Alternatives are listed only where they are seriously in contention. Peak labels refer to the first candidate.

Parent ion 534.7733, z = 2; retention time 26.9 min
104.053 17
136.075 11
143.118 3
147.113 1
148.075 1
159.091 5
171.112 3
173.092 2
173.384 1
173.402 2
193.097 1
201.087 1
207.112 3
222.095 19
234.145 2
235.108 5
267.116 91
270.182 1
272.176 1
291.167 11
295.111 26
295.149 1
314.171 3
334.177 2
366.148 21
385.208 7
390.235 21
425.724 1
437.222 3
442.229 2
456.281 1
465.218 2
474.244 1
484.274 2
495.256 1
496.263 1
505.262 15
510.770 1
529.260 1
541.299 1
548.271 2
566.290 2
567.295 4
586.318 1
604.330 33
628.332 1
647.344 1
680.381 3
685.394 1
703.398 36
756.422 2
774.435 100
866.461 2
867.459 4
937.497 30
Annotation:
y1 +K: 147.11
y2 +S: 234.15
y3 +G: 291.17
y4 +V: 390.24
y5 +D: 505.26
y6 +V: 604.33
y7 +V: 703.40
y8 +A: 774.44
y9 +Y: 937.50
b2 +MY: 295.11
b3 +A: 366.15
b4 +V: 465.22
y6-H2O: 586.32
y7-H2O: 685.39
y8-H2O: 756.42
a2: 267.12
a4: 437.22
int AV-CO: 143.12
int AV: 171.11
int YA-CO: 207.11
int YA: 235.11
int AVV: 270.18
int VVD: 314.17
int YAV: 334.18
int AVVD: 385.21
immonium M: 104.05
immonium Y: 136.08
Suggested sequence: MYAVVDVGSK (confidence 99%)
Formula: C47H77N11O15S | Calculated monoisotopic mass: 1067.5321 Da | Mass error: -0.1 ppm | Share of listed intensity explained: 87% | Bond coverage: 9 of 9 | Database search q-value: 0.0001 | Organism: Ferrimicrobium acidiphilum | Stretches of unproven order: none

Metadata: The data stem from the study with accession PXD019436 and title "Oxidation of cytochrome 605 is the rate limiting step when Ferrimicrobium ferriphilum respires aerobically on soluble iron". Source species: Ferrimicrobium acidiphilum DSM 19497. Experimental condition: run type: fraction series; strain: DSM 19497; material: cells; fraction: basic reverse phase fraction 08. Peptides were produced with trypsin as the protease. The instrument was Orbitrap Fusion, and the fragmentation method was HCD.